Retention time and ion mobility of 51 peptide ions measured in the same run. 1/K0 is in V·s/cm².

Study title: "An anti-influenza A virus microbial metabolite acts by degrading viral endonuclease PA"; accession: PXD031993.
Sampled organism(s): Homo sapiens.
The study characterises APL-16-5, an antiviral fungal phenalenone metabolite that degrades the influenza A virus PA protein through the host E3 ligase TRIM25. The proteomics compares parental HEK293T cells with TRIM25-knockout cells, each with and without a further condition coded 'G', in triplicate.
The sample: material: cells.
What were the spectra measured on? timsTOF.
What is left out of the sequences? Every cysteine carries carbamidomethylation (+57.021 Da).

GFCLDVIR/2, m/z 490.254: 53.5 min, 1/K0 0.839
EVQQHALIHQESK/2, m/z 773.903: 7.5 min, 1/K0 1.042
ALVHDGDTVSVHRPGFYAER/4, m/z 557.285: 25.0 min, 1/K0 0.847
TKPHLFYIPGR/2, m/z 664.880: 32.7 min, 1/K0 0.972
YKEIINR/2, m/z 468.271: 14.5 min, 1/K0 0.845
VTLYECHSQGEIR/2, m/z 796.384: 20.3 min, 1/K0 1.062
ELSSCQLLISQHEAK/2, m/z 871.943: 31.8 min, 1/K0 1.164
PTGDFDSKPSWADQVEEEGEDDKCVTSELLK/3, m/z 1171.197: 57.8 min, 1/K0 1.122
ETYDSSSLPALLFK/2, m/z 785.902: 73.9 min, 1/K0 1.040
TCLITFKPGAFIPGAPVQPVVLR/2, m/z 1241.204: 79.2 min, 1/K0 1.327
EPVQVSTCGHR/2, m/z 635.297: 8.2 min, 1/K0 0.941
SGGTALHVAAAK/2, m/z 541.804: 9.5 min, 1/K0 0.891
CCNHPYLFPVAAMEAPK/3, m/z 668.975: 56.9 min, 1/K0 0.953
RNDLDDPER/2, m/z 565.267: 7.6 min, 1/K0 0.864
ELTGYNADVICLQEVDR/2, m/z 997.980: 58.2 min, 1/K0 1.182
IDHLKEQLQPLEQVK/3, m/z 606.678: 33.0 min, 1/K0 0.892
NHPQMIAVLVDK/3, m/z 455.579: 40.0 min, 1/K0 0.767
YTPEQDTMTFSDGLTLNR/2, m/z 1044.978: 57.2 min, 1/K0 1.191
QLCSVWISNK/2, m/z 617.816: 39.8 min, 1/K0 0.941
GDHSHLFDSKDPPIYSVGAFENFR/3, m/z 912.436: 59.6 min, 1/K0 1.004
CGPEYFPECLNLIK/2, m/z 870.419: 70.0 min, 1/K0 1.082
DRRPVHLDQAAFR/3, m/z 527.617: 17.1 min, 1/K0 0.808
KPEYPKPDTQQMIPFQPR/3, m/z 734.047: 40.1 min, 1/K0 0.913
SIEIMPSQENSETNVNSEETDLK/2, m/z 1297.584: 44.3 min, 1/K0 1.324
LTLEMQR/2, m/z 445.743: 30.0 min, 1/K0 0.807
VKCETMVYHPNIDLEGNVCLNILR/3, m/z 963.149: 64.6 min, 1/K0 1.064
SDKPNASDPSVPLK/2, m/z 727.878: 16.8 min, 1/K0 0.994
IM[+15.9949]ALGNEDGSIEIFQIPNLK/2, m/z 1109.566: 80.1 min, 1/K0 1.267
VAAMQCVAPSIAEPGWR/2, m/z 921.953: 54.3 min, 1/K0 1.132
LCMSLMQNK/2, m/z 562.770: 36.2 min, 1/K0 0.896
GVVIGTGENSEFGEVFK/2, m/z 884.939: 60.5 min, 1/K0 1.122
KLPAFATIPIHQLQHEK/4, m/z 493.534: 43.8 min, 1/K0 0.789
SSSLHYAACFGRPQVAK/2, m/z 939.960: 25.4 min, 1/K0 1.214
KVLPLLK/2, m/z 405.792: 29.3 min, 1/K0 0.831
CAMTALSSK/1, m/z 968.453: 15.4 min, 1/K0 1.184
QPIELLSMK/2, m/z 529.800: 50.6 min, 1/K0 0.893
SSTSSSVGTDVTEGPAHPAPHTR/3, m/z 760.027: 12.2 min, 1/K0 0.965
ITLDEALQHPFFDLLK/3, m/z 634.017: 84.5 min, 1/K0 0.909
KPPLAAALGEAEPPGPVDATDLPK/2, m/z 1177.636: 57.3 min, 1/K0 1.324
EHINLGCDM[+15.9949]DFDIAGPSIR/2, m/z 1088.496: 53.3 min, 1/K0 1.224
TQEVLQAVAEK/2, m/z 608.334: 27.9 min, 1/K0 0.929
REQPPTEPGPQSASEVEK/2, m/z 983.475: 13.9 min, 1/K0 1.136
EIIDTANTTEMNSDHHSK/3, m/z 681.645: 15.7 min, 1/K0 0.896
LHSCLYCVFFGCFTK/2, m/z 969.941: 73.1 min, 1/K0 1.168
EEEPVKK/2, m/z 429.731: 5.4 min, 1/K0 0.767
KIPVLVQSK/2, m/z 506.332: 22.7 min, 1/K0 0.855
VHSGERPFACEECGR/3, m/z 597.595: 8.9 min, 1/K0 0.841
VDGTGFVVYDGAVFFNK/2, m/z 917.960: 75.3 min, 1/K0 1.135
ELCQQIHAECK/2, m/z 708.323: 11.4 min, 1/K0 1.012
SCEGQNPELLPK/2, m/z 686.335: 25.5 min, 1/K0 0.970
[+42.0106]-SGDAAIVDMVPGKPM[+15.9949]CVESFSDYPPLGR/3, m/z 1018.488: 73.4 min, 1/K0 1.087